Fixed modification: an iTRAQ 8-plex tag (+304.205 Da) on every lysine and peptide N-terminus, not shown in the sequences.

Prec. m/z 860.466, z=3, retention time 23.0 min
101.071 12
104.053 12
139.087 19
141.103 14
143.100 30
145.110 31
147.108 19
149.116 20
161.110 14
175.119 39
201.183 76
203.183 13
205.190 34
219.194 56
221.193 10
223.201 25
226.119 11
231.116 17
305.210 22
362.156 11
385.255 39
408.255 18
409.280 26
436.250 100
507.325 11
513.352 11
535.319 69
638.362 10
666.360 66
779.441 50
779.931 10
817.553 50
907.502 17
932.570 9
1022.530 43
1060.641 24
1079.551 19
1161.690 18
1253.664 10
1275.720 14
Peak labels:
m/z 101.07: imm. Q
m/z 104.05: imm. M
m/z 175.12: y1
m/z 226.12: int(PQ)
m/z 231.12: int(VM)
m/z 305.21: whole tag
m/z 385.26: y3
m/z 408.26: a1
m/z 409.28: y4^2+
m/z 436.25: b1
m/z 507.33: a2
m/z 535.32: b2
m/z 638.36: y9^2+
m/z 666.36: b3
m/z 779.44: b4
m/z 817.55: y4
m/z 907.50: b5
m/z 932.57: y5
m/z 1022.53: b6
m/z 1060.64: y7
m/z 1079.55: b7
m/z 1161.69: y8
m/z 1275.72: y9
Candidates:
* MVMIQDGPQNTGADKPLR (0.99)
Modifications: only the fixed ones
Molecular formula: C96[13C]14H187N31[15N]2O33S2
Monoisotopic mass: 2578.3821 Da
Share of listed intensity explained: 63%
Cleavages seen: 14 of 17
Measured neutral mass: 2578.376 Da
Order taken from the database: P8-Q9, G12-A13, P16-L17

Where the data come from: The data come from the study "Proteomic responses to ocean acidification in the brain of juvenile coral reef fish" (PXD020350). The sample was sourced from Acanthochromis polyacanthus. Recorded for this sample: material: whole brain; time: juvenile, 5 weeks old; extract: protein, tryptic peptides, SCX fractionated; mixed channels: control and elevated CO2 (short-term, long-term, inter-generational) for sensitive and tolerant parental phenotypes. Cleavage enzyme: trypsin. The spectra were recorded on Q Exactive HF.